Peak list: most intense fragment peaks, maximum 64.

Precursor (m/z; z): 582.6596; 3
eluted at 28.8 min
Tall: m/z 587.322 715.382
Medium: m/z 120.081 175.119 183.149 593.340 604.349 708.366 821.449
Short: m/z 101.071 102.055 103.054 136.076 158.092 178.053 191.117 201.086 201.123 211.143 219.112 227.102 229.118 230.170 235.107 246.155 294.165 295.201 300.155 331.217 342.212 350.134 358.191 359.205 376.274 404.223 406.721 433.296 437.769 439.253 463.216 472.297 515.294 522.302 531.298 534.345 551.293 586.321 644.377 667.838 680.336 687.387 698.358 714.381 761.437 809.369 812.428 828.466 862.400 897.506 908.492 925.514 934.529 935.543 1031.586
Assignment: (+229.16)-ELDQPLIDAYLAR
Probability correct: 0.99
Alternatives: none in contention
Modified residues: a TMT 6/10/11-plex tag on the N-terminus
Formula: C76[13C]4H129N18[15N]O24
Calculated mass: 1744.9562 Da
Precursor error: +0.4 ppm
Matched intensity: 70%
Cleavages seen: 10 of 12
Protein: DNA topoisomerase 1 (topA, A0A5P6NDK6)
Protein positions: 128-140
Protein's organism: Qipengyuania flava
Measured neutral mass: 1744.957 Da
Stretches of unproven order: E1-L2, Y10-L11
Annotation:
Q immonium 101.071
E immonium 102.055
Y immonium 136.076
y1-NH3 158.092
y1 175.119
int. PL-CO 183.149
int. LD-CO 201.123
int. PL 211.143
int. LD 229.118
tag ion 230.170
int. AY 235.107
y2 246.155
int. IDA 300.155
a1 331.217
y3-NH3 342.212
int. DAY 350.134
int. PLID 439.253
int. IDAY 463.216
b2 472.297
y4 522.302
b3 587.322
y5 593.340
a4 687.387
b4-NH3 698.358
y6 708.366
b4 715.382
b5 812.428
y7 821.449
b6-NH3 908.492
b6 925.514
y8 934.529
y9 1031.586

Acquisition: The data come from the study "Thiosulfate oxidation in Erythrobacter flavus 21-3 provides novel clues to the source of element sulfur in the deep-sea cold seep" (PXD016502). The sample under study is from Qipengyuania flava. Recorded for this sample: strain: 21-3; genome: CP032228; material: cells; genotype: wild type; medium: 2216E marine broth in artificial seawater. Proteolysis: trypsin. Run on Q Exactive Plus, fragmented with HCD.